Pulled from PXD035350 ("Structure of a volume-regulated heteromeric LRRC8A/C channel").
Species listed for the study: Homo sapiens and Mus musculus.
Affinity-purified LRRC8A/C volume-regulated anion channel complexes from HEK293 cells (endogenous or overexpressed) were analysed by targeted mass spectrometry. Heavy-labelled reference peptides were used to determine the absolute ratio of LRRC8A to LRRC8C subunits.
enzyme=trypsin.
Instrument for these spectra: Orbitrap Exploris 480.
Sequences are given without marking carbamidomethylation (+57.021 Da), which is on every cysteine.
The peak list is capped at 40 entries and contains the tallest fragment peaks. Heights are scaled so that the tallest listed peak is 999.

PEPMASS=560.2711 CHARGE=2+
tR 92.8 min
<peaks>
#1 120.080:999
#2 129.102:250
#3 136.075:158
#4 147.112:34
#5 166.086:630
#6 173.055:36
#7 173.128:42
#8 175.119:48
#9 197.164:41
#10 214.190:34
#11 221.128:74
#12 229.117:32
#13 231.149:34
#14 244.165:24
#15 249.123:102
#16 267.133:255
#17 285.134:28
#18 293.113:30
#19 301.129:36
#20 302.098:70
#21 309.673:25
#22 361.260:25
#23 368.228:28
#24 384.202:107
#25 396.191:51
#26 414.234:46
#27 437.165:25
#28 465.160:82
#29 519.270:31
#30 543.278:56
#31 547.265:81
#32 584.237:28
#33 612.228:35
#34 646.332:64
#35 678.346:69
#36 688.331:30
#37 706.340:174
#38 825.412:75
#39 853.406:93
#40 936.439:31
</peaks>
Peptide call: KIGDEYFTF
Estimated confidence: very high, 99%
Alternative assignments: none close
Theoretical neutral mass: 1118.5284 Da
Matched intensity: 73%
Backbone bonds with an ion: 5 of 8
Neutral mass: 1118.528 Da
Cleavage: one end was not made by the enzyme
Fragment ions:
166.086 y1
267.133 y2
414.234 b4
543.278 b5
706.340 b6
853.406 b7
249.123 y2-H2O
396.191 y3-H2O
688.331 b6-H2O
936.439 b8-H2O
214.190 a2
678.346 a6
825.412 a7
173.055 int GD
293.113 int EY
302.098 int GDE
465.160 int GDEY
120.080 immonium F
136.075 immonium Y